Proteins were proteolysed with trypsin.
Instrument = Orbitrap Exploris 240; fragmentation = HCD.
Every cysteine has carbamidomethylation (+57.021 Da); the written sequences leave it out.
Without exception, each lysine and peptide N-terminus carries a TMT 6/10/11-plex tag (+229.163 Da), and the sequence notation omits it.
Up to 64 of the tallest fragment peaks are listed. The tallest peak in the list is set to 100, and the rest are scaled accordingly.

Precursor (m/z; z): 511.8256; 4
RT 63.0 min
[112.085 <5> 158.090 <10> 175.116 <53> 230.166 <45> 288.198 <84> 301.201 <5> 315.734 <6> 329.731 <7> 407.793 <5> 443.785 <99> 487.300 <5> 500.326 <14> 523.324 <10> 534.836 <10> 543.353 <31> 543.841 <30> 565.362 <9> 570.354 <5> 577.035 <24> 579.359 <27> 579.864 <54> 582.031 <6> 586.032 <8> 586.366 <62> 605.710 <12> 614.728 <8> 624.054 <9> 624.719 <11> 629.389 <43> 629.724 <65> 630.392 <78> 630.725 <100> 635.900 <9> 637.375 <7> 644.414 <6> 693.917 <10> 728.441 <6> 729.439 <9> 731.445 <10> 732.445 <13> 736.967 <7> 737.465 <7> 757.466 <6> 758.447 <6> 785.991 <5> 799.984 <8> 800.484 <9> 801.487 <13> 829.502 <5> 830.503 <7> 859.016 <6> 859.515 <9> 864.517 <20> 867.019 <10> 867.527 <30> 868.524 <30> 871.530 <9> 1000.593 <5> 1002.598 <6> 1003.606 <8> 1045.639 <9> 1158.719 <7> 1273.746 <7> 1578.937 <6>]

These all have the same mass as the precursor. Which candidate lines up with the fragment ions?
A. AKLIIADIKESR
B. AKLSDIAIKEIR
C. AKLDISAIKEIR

It's C: AKLDISAIKEIR.

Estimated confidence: firm, 99%
Peak identities: 112.085 immonium R-NH3, 158.090 y1-NH3, 175.116 y1, 230.166 cleaved tag, 288.198 y2, 301.201 b1, 329.731 b2 2+, 443.785 b4 2+, 487.300 internal KE, 500.326 b5 2+, 523.324 y7 2+, 534.836 b6-H2O 2+, 543.353 b9 3+, 543.841 b6 2+, 570.354 b7-H2O 2+, 579.359 b7 2+, 579.864 y8 2+, 582.031 y11 3+, 586.366 b10 3+, 635.900 b8 2+, 637.375 y9 2+, 693.917 y10 2+, 757.466 y4-NH3, 1045.639 y7, 1158.719 y8, 1273.746 y9